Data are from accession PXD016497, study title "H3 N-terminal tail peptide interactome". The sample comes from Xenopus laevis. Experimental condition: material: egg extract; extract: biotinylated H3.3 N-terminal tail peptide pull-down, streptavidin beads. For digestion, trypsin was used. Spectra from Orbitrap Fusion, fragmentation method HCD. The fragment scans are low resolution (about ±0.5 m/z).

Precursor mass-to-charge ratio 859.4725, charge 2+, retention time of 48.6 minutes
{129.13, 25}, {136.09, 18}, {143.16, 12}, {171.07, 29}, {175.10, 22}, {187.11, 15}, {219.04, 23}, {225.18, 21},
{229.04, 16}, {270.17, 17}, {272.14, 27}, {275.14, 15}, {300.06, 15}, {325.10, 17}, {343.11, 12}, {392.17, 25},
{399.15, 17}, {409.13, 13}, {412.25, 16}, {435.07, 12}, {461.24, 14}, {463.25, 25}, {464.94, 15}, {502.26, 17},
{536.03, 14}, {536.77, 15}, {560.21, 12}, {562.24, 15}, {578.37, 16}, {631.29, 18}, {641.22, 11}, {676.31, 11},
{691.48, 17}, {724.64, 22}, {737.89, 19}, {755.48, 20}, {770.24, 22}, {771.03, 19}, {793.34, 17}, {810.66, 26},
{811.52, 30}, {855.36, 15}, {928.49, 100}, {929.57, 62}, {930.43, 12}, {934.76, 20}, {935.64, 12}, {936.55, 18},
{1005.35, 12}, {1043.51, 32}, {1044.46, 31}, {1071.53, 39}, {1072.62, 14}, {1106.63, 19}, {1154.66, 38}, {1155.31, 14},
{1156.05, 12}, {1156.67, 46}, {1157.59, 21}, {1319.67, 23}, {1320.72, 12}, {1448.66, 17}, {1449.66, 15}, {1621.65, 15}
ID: VAVEYLDPSLEVQKK (high)
Mods: none | Intensity explained: 37% | Bonds covered: 9 of 14 | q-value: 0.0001 | Order not fixed by the main ion series: V1-A2, P8-L10, V12-Q13
Ions assigned: 928.49: y(8), 929.57: y(8) M+1, 1156.67: y(10), 1043.51: y(9), 171.07: b(2), 1319.67: y(11), 1157.59: y(10) M+1, 136.09: imm(Y), 631.29: y(5), 399.15: b(4), 270.17: b(3), 1448.66: y(12), 502.26: y(4), 464.94: y(8)++, 275.14: y(2), 1449.66: y(12) M+1, 562.24: b(5), 143.16: a(2), 1320.72: y(11) M+1